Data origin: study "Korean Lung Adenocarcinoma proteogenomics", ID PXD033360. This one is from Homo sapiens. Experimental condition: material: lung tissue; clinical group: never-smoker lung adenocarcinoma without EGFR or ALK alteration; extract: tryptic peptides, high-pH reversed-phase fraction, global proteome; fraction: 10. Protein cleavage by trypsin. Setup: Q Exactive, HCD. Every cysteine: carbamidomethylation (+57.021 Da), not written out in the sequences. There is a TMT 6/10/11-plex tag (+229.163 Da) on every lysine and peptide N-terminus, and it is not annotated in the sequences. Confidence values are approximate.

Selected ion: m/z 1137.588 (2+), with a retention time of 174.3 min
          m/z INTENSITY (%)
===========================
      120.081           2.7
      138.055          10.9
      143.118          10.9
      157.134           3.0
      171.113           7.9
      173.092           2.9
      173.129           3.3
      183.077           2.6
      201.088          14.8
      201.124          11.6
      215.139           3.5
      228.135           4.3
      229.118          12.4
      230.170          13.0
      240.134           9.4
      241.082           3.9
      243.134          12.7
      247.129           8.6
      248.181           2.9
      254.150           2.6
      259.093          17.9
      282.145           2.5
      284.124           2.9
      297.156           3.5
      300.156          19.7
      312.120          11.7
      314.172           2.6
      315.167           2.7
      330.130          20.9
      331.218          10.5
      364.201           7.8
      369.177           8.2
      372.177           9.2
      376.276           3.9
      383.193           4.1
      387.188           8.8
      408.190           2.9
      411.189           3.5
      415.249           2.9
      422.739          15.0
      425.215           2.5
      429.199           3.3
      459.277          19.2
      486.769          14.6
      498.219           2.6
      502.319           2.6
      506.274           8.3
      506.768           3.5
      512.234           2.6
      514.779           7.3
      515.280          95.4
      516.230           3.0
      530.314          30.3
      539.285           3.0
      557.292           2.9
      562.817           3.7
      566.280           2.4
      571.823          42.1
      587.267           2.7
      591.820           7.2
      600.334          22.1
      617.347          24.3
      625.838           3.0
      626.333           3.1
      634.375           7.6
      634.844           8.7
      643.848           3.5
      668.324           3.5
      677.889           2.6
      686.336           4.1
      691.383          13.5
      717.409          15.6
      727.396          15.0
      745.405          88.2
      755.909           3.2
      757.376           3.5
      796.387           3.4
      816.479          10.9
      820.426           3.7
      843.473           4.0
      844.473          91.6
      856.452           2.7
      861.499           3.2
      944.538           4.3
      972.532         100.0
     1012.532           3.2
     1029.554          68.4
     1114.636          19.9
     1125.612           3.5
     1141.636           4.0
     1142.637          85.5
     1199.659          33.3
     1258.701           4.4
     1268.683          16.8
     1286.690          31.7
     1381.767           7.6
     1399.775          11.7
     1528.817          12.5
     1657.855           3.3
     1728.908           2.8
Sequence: TQASQVQGLGSLEEAVEALD (99%)
Molecular formula: C93[13C]4H161N24[15N]O37
Matched intensity: 71%
Observed mass: 2273.161 Da
Peptide ends: one end was not made by the enzyme
Residues the ladder does not order: V16-A18, L19-D20
Fragment matches:
972.532 → b_7
844.473 → b_6
745.405 → b_5
1142.637 → b_9
1029.554 → b_8
1199.659 → b_10
1286.690 → b_11
530.314 → b_3
617.347 → b_4
330.130 → internal EEA
1114.636 → a_9
300.156 → y_3-H2O
459.277 → b_2
259.093 → internal EE
1268.683 → b_11-H2O
717.409 → a_5
727.396 → b_5-H2O
201.088 → internal EA
230.170 → cleaved tag
243.134 → internal LE
1528.817 → b_13
229.118 → y_2-H2O
312.120 → internal EEA-H2O
1399.775 → b_12
201.124 → internal SL
143.118 → internal GL-CO
816.479 → a_6
331.218 → b_1
372.177 → internal LEE
387.188 → internal GSLE
247.129 → y_2
171.113 → internal GL
1381.767 → b_12-H2O
1258.701 → a_11
228.135 → internal QV
944.538 → a_7
241.082 → internal EE-H2O
297.156 → internal SQV-H2O
215.139 → internal LE-CO
1125.612 → b_9-NH3
173.129 → internal SL-CO
429.199 → y_4-H2O
1657.855 → b_14
1012.532 → b_8-NH3
173.092 → internal EA-CO
1728.908 → b_15
315.167 → internal SQV
314.172 → internal EAL
502.319 → a_3
183.077 → internal EA-H2O